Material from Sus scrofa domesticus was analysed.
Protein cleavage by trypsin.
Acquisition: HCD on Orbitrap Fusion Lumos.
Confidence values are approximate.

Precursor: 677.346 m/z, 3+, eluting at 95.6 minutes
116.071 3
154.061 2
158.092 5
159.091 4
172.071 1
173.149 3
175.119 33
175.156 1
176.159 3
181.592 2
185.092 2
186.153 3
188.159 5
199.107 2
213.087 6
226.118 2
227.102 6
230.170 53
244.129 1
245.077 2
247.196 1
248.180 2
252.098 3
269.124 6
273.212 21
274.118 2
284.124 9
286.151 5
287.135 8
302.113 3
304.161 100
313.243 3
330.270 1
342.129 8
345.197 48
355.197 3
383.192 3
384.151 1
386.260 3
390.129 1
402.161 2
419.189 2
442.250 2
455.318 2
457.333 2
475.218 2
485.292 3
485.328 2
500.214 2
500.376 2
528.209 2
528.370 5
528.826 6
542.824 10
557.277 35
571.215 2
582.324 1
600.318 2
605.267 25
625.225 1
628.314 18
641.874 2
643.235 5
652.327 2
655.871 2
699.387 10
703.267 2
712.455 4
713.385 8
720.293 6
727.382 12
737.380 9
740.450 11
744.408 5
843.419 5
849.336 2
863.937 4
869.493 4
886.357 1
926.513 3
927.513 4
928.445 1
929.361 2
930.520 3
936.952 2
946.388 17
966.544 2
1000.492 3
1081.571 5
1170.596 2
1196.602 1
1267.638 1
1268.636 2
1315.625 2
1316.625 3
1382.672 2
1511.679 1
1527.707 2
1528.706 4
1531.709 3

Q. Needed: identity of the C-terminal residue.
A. R = arginine.

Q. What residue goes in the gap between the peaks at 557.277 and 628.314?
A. Between the peaks lies a gap of 71.037, matching alanine (A), for which the residue mass is 71.037.

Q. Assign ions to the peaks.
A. y1 (175.119) | y2 (304.161) | y3 (419.189) | y4 (605.267) | y5 (720.293) | y6 (849.336) | y7 (946.388) | y8^2 (652.327) | y10^2 (737.380) | y12^2 (843.419) | b1 (345.197) | b2 (442.250) | b3 (557.277) | b4 (628.314) | b5 (727.382) | b6^2 (542.824) | b8^2 (655.871) | b9^2 (713.385) | b11^2 (863.937) | y1-NH3 (158.092) | y2-H2O (286.151) | y2-NH3 (287.135) | y3-NH3 (402.161) | y5-NH3 (703.267) | y7-NH3 (929.361) | a4 (600.318) | a5 (699.387) | PD-CO internal (185.092) | PE-CO internal (199.107) | PD internal (213.087) | PE internal (227.102) | ED internal (245.077) | DW-CO internal (274.118) | PDA internal (284.124) | DW internal (302.113) | PED internal (342.129) | PDAV internal (383.192) | K[TMT6plex]P internal (455.318) | VK[TMT6plex] internal (457.333) | PEDW internal (528.209) | AVK[TMT6plex] internal (528.370) | PEDWD internal (643.235) | PDAVK[TMT6plex] internal (740.450) | imm W (159.091) | tag ion (230.170)

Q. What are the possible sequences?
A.
  [TMT6plex]-DPDAVK[TMT6plex]PEDWDER (0.99)

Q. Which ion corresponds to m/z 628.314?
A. The annotation at m/z 628.314 is b4, which stands for the first 4 residues (DPDA), charge 1+.

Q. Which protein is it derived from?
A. Calreticulin (CALR, P28491), residues 210 to 222.

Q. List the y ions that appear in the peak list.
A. y1, y2, y3, y4, y5, y6, y7, y8, y10 and y12.